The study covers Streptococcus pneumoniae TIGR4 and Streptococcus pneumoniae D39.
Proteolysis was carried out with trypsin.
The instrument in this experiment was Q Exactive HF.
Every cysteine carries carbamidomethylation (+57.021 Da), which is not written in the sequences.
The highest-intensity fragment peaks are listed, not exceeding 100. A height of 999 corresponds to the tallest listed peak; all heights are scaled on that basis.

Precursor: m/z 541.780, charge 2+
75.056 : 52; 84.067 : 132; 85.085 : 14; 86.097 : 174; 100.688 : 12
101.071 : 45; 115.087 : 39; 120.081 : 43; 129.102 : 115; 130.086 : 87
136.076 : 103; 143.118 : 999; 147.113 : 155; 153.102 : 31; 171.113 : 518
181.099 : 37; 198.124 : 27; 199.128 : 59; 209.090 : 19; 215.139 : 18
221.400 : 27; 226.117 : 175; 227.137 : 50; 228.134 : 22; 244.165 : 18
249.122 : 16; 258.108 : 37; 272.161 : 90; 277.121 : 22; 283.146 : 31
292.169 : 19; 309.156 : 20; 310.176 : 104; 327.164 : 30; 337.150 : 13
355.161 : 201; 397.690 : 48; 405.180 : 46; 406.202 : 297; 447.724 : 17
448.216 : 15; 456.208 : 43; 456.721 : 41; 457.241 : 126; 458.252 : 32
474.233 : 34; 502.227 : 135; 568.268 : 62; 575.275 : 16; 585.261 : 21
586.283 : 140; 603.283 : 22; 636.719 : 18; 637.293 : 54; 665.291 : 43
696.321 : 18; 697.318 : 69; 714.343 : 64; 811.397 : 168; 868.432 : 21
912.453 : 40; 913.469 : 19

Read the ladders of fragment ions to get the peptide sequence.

Converting the precursor at m/z 541.780 (2+) to neutral mass gives 1081.545 Da.

y ladder, read from the C-terminal end, beginning with water plus a proton (19.018):
y1 147.113: +128.095 = K
y2 310.176: +163.063 = Y
y3 457.241: +147.065 = F
y4 586.283: +129.042 = E
y5 714.343: +128.060 = Q
y6 811.397: +97.054 = P
y7 912.453: +101.056 = T
Mass difference, last y ion to MH+: 170.10 = maybe A + V, or G + L/I; order not shown

b series, reading in from the N-terminus, initial value a proton (1.007):
b2 171.113: +170.106 = maybe A + V, or G + L/I; order not shown
b3 272.161: +101.048 = T

What the steps support is {170.106}TPQEFYK; they leave the rest open.

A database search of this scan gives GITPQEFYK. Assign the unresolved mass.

170.106 Da is GI, whose residues add up to 170.106.
Peptide mass: 1081.544 Da (calculated).

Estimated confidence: very strong
Interpreted peaks:
- a2, 143.118
- b2, 171.113
- y6++, 406.202
- int. PQE, 355.161
- int. PQ, 226.117
- imm. L/I, 86.097
- y6, 811.397
- y1, 147.113
- y4, 586.283
- int. PQEF, 502.227
- y3, 457.241
- y1-H2O, 129.102
- y2, 310.176
- imm. Y, 136.076
- b3, 272.161
- y1-NH3, 130.086
- y5-NH3, 697.318
- y5, 714.343
- y4-H2O, 568.268
- y6-NH3++, 397.690
- imm. Q, 101.071
- imm. F, 120.081
- int. TPQE, 456.208
- int. PQEFY, 665.291
- y7++, 456.721
- y7, 912.453
- int. QE, 258.108
- b2-H2O, 153.102
- int. TPQ, 327.164
- int. PQ-CO, 198.124
- int. TPQ-H2O, 309.156
- a3, 244.165
- int. IT, 215.139
- y7-H2O++, 447.724
- y7-NH3++, 448.216
- int. PQE-H2O, 337.150